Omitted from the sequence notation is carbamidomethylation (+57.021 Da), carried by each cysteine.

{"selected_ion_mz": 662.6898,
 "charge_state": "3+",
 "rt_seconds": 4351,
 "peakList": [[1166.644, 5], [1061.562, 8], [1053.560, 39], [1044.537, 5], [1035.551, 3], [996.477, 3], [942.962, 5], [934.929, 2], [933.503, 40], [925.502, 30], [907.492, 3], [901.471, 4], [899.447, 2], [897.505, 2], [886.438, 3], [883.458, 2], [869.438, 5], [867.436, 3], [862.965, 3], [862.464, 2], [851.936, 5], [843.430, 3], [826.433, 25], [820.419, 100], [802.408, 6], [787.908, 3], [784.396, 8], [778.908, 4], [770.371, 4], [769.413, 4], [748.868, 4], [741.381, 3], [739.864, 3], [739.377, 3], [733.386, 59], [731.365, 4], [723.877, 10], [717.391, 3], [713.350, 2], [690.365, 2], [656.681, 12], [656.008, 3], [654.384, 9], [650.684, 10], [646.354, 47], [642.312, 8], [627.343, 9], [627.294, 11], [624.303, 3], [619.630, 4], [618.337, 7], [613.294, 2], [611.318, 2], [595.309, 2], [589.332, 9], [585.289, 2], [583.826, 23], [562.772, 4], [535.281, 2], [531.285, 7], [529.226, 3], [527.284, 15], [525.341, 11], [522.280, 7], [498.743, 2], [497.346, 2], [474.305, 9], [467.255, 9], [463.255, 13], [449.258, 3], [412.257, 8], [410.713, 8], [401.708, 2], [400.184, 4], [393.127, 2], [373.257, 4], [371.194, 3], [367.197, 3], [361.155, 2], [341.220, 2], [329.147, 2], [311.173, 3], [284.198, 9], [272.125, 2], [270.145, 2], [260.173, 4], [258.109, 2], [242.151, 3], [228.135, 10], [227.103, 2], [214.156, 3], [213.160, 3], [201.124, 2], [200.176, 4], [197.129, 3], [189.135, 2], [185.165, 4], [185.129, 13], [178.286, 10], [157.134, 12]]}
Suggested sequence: AIVQLEDGVQISSGDTLAR(+14.02)
Conf.: very likely, 90%
Competing matches: none found
Theoretical neutral mass: 1985.0429 Da
Mass error: +2.3 ppm
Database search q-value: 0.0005
Protein's organism: Escherichia coli
Measured neutral mass: 1985.048 Da
Residues whose order the peaks leave open: A1-I2
Ion assignments: a2 at 157.134, b2 at 185.129, int(IV-CO) at 185.165, y1 at 189.135, int(IS) at 201.124, int(IV) at 213.160, int(QL-CO) at 214.156, int(VQ) at 228.135, int(QL) at 242.151, y2 at 260.173, int(DGV) at 272.125, b3 at 284.198, int(IVQ) at 341.220, y7++ at 367.197, int(QLE) at 371.194, y3 at 373.257, int(DGVQ) at 400.184, y8-H2O++ at 401.708, y8++ at 410.713, b4 at 412.257, y9++ at 467.255, y4 at 474.305, a5 at 497.346, y10-H2O++ at 522.280, b5 at 525.341, y10++ at 531.285, y5 at 589.332, y6 at 646.354, b6 at 654.384, p-H2O+++ at 656.681, y14++ at 731.365, y7 at 733.386, b7 at 769.413, y15-H2O++ at 778.908, y15++ at 787.908, y8-H2O at 802.408, y8 at 820.419, b8 at 826.433, y16-NH3++ at 843.430, y16++ at 851.936, a9 at 897.505, y17++ at 901.471, b9-H2O at 907.492, b9 at 925.502, y9 at 933.503, b10-H2O at 1035.551, y10-NH3 at 1044.537, b10 at 1053.560, y10 at 1061.562, b11 at 1166.644

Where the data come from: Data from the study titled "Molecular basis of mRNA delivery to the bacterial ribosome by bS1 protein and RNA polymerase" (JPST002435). Organism: Escherichia coli. Sample details: fraction: peptide SEC fraction 9. The digest was prepared with trypsin. Fragmentation was carried out by HCD, with Orbitrap Fusion Lumos as the instrument.